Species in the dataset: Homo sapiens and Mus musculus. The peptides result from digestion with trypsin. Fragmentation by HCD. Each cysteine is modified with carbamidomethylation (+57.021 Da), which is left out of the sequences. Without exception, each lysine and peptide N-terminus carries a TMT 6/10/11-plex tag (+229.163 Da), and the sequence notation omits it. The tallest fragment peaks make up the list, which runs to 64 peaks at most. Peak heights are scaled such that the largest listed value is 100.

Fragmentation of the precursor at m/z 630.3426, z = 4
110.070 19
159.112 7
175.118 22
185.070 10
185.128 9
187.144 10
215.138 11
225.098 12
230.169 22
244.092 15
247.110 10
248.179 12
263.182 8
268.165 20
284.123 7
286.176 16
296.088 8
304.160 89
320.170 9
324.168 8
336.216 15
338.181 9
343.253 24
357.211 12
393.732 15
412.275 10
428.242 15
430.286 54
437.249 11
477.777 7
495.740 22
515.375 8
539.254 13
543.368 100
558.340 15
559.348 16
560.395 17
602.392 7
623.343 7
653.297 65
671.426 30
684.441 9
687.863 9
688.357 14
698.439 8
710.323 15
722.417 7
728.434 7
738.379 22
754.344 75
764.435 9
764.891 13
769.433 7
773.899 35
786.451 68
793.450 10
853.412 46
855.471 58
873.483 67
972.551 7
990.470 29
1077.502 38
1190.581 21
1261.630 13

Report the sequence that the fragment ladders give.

The precursor ion (m/z 630.3426, charge 4+) has a neutral mass of 2517.341 Da.

The y-ion series, read from the C-terminus, with a start of 19.018 (water plus a proton):
y1 175.118: +156.100 = R
y2 304.160: +129.042 = E
y? 653.297: +349.137 = a gap that may be W + Y (this step gives no order)
y? 754.344: +101.047 = T
y? 853.412: +99.068 = V
y? 990.470: +137.058 = H
y? 1077.502: +87.032 = S
y? 1190.581: +113.079 = L/I
y? 1261.630: +71.049 = A
From the last y ion to the whole peptide (MH+): 1256.72 = a gap, left open

The b ladder begins at 1.007 (a proton) and is read from the N-terminus:
b1 343.253: +342.246 = L/I with the terminal +229.16
b2 430.286: +87.033 = S
b3 543.368: +113.082 = L/I
b4 671.426: +128.058 = Q
b5 786.451: +115.025 = D
b6 873.483: +87.032 = S
b7 972.551: +99.068 = V

The complement of y 1261.630 lies 285.17 from b 972.551: a gap, left open

Result: LSLQDSV[285.17 Da]ALSHVT[349.137 Da]ER, incomplete where a mass is shown. I and L are not distinguished.

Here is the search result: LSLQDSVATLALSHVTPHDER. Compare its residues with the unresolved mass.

285.17 = ATL (calculated 285.169)
349.137 = PHD (calculated 349.139)
Total: 2517.339 Da calculated, 2517.341 Da from the precursor.

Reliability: 0.99
Peak labels:
mz,ion
110.070,immonium H
175.118,y1
185.128,int LA
187.144,int TL-CO
215.138,int TL
225.098,int SH
230.169,intact tag
244.092,int QD
268.165,int ATL-H2O
286.176,int ATL
304.160,y2
320.170,int LSH-H2O
324.168,int SHV
338.181,int LSH
343.253,b1
357.211,int ATLA
412.275,b2-H2O
430.286,b2
437.249,int LSHV
495.740,y8 2+
515.375,a3
539.254,y9 2+
543.368,b3
653.297,y5
671.426,b4
687.863,y12 2+
738.379,y13 2+
754.344,y6
764.891,y14-H2O 2+
769.433,b5-NH3
773.899,y14 2+
786.451,b5
853.412,y7
855.471,b6-H2O
873.483,b6
972.551,b7
990.470,y8
1077.502,y9
1190.581,y10
1261.630,y11